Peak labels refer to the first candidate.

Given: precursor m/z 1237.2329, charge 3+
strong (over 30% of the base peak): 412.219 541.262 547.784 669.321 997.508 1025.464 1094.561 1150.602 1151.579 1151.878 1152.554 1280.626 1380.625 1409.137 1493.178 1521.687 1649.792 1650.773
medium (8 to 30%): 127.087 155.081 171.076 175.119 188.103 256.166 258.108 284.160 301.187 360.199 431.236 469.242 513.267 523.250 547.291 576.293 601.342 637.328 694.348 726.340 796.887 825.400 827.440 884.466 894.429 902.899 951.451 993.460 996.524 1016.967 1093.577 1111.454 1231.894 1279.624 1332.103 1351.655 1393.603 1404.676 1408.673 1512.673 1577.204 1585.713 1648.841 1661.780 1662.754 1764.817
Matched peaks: 175.119: y1; 360.199: y3; 431.236: y4; 601.342: y6; 996.524: y10; 1093.577: y11; 547.291: y11^2; 1150.602: y12; 258.108: b3; 541.262: b6; 669.321: b7; 726.340: b8; 894.429: b10; 951.451: b11; 1661.780: b18; 1512.673: y33-NH3^2; 523.250: b6-H2O; 513.267: a6; 284.160: int. P(ox)GL; 412.219: int. P(ox)GLQ; 469.242: int. P(ox)GLQG
Possible sequences:
  AGEP(ox)GLQGPAGPP(ox)GEKGEP(ox)GDDGPSGAEGPP(ox)GPQGLAGQR (0.30)
  another sequence or form (0.70)
Neutral mass: 3708.677 Da

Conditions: The sample was obtained from Homo sapiens. Recorded for this sample: material: intervertebral disc; clinical group: degenerative disc disease. For digestion, trypsin was used. Instrument: Q Exactive HF (fragmentation by HCD).